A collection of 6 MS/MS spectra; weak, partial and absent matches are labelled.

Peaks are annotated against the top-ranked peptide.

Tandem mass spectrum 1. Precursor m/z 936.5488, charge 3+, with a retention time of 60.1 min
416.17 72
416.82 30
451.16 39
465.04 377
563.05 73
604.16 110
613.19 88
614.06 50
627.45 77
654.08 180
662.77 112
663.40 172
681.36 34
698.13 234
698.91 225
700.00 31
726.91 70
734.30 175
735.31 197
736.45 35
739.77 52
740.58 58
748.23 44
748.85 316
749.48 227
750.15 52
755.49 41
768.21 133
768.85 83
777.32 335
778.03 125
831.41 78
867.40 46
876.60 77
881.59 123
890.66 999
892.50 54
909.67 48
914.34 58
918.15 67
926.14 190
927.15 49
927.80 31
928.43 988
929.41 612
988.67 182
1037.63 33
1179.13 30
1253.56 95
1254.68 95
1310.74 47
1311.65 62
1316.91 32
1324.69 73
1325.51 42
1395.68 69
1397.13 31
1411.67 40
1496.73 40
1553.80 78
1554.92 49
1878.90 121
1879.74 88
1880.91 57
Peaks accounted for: 451.16 y(1), 734.30 y(3), 831.41 y(4), 416.17 y(4)^2, 928.43 y(5), 465.04 y(5)^2, 1253.56 y(8), 627.45 y(8)^2, 1310.74 y(9), 1411.67 y(10), 1037.63 b(4), 613.19 b(6)^2, 1324.69 b(7), 663.40 b(7)^2, 1395.68 b(8), 1496.73 b(9), 748.85 b(9)^2, 1553.80 b(10), 777.32 b(10)^2, 890.66 b(12)^2, 1878.90 b(13), 988.67 b(14)^2, 739.77 b(9)-18^2, 768.21 b(10)-18^2, 881.59 b(12)-18^2, 698.13 b(8)^2 or y(10)-17^2, 929.41 y(5)+i, 1254.68 y(8)+i, 1325.51 b(7)+i, 1554.92 b(10)+i, 1879.74 b(13)+i
Assignment: [TMTpro]-K[TMTpro]TQASTVATGPEVPPPWK[TMTpro] via the M+1 peak
ID confidence: 0.99
Molecular formula: C110[13C]21H211N25[15N]6O35; Residues whose order the peaks leave open: K1-A4, S5-T6, P11-E12, P16-W17

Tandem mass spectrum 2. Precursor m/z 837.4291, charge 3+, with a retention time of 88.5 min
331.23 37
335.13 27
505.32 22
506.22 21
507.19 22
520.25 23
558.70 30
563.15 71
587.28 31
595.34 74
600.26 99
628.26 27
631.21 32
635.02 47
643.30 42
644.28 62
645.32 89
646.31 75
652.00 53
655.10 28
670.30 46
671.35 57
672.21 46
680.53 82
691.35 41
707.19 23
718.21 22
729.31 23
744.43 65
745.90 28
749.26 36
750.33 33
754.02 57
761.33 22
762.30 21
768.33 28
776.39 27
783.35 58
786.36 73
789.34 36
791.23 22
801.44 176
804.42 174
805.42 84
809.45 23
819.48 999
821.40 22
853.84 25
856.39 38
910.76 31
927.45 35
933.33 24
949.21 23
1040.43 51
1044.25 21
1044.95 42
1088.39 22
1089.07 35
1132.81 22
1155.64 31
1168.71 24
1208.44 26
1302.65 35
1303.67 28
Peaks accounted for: 335.13 y(2), 563.15 y(4), 691.35 y(5), 804.42 y(6), 933.33 y(7), 819.48 b(4), 1302.65 b(9), 680.53 b(10)^2, 801.44 b(4)-18, 805.42 y(6)+i
Assignment: [TMTpro]-C[Carbamidomethyl]QP[Oxidation]LELAGLGFAELQDLC[Carbamidomethyl]R
ID confidence: 0.35

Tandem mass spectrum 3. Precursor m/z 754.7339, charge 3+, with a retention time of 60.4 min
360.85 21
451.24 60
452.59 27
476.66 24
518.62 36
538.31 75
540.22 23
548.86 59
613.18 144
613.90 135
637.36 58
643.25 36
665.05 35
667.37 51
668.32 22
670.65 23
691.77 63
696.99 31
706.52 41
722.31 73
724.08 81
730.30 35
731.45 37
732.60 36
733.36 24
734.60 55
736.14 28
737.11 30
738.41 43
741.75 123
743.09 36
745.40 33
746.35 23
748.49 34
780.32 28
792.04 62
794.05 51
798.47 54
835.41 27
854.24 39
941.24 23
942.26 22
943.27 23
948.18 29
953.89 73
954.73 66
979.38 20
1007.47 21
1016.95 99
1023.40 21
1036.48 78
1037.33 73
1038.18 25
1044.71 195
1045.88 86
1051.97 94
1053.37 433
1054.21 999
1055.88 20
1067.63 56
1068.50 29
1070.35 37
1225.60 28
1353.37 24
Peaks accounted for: 538.31 y(2), 667.37 y(3), 780.32 y(4), 540.22 y(7)^2, 613.90 y(8)^2, 722.31 b(4), 835.41 b(5), 1036.48 b(7), 741.75 b(11)^2, 798.47 b(12)^2, 668.32 y(3)+i
Assignment: [TMTpro]-SSENISNFNNALESK[TMTpro]
ID confidence: 0.90
Molecular formula: C84[13C]14H158N22[15N]4O34; Residues whose order the peaks leave open: S1-N4, S6-N7, N9-A11, S14-K15

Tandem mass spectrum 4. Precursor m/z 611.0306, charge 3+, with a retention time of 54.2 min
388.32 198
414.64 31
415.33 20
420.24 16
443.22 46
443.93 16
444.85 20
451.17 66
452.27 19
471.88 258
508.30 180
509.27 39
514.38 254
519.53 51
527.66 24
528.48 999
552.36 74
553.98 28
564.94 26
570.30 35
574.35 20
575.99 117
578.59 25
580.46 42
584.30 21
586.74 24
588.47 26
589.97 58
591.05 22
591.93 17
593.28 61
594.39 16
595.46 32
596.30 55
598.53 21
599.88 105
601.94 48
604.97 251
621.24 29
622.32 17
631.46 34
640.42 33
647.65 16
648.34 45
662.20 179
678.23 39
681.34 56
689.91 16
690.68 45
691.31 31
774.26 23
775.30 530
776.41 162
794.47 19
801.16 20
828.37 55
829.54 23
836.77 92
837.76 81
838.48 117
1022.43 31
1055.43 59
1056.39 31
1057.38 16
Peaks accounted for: 451.17 y(1), 508.30 y(2), 621.24 y(3), 678.23 y(4), 775.30 y(5), 388.32 y(5)^2, 570.30 y(9)^2, 691.31 b(4), 828.37 b(5), 414.64 b(5)^2, 443.22 b(6)^2, 471.88 b(7)^2, 1055.43 b(8), 528.48 b(8)^2, 662.20 b(11)^2, 452.27 y(1)+i, 509.27 y(2)+i, 776.41 y(5)+i, 829.54 b(5)+i, 1056.39 b(8)+i
Assignment: [TMTpro]-ESLGHGGLPGLGK[TMTpro] via the M+1 peak
ID confidence: 0.99
Molecular formula: C69[13C]14H138N18[15N]4O23; Residues whose order the peaks leave open: E1-G4

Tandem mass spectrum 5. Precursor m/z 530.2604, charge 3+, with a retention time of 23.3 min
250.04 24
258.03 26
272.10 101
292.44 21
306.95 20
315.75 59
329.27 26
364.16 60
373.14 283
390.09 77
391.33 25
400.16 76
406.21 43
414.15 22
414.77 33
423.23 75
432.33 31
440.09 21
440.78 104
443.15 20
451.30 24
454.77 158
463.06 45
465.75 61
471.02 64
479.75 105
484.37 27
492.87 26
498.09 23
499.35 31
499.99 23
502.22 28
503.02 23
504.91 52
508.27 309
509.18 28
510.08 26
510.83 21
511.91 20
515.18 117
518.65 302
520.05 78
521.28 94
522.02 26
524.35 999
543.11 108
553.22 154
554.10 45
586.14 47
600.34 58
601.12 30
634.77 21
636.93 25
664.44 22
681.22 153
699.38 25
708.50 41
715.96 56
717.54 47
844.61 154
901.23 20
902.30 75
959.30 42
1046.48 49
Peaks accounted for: 390.09 y(3), 553.22 y(4), 681.22 y(5), 959.30 y(7), 1046.48 y(8), 406.21 b(1), 543.11 b(2), 272.10 b(2)^2, 454.77 b(5)^2, 518.65 b(6)^2, 600.34 b(7)^2, 515.18 a(2), 373.14 y(3)-17 or b(4)^2, 524.35 prec-18^3, 554.10 y(4)+i
Assignment: [TMTpro]-THSDYQYSQR
ID confidence: 0.99
Molecular formula: C62[13C]7H102N18[15N]2O23; Residues whose order the peaks leave open: D4-Y5, S8-R10

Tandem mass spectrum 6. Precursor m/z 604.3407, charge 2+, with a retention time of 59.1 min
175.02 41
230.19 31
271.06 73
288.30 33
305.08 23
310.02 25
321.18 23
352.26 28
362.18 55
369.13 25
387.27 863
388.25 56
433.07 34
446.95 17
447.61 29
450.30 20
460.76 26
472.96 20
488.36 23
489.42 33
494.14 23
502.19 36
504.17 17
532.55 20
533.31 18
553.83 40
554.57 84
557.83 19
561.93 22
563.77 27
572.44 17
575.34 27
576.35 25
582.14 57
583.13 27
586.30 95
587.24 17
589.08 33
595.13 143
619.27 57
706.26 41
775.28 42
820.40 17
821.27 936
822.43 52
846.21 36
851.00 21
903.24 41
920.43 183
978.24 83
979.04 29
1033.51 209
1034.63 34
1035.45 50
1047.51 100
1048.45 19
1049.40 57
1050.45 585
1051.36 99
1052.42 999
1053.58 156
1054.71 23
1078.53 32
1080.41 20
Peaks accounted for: 175.02 y(1), 387.27 y(3), 502.19 y(4), 775.28 y(6), 362.18 b(1), 433.07 b(2), 619.27 b(3), 706.26 b(4), 821.27 b(5), 920.43 b(6), 1033.51 b(7), 271.06 y(2)-17, 369.13 y(3)-18, 595.13 prec-18^2, 822.43 b(5)+i, 1034.63 b(7)+i
Assignment: [TMTpro]-GAWSN[Deamidated]VLR
ID confidence: 0.99
Molecular formula: C48[13C]7H87N13[15N]2O15; Residues whose order the peaks leave open: none

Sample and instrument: Organism(s): Homo sapiens. The study asks how extracellular matrix remodelling in heart failure changes the RNA-binding protein hnRNPC, its localisation to the sarcomeric Z-disk, and alternative splicing. The proteomics part uses hnRNPC immunoprecipitation and TMT-labelled quantitative proteomics. The sample was digested using trypsin. Peptides were fragmented with CID and the spectra were recorded on Orbitrap Fusion Lumos. Fragments were measured at unit resolution, so match them within 0.5 m/z.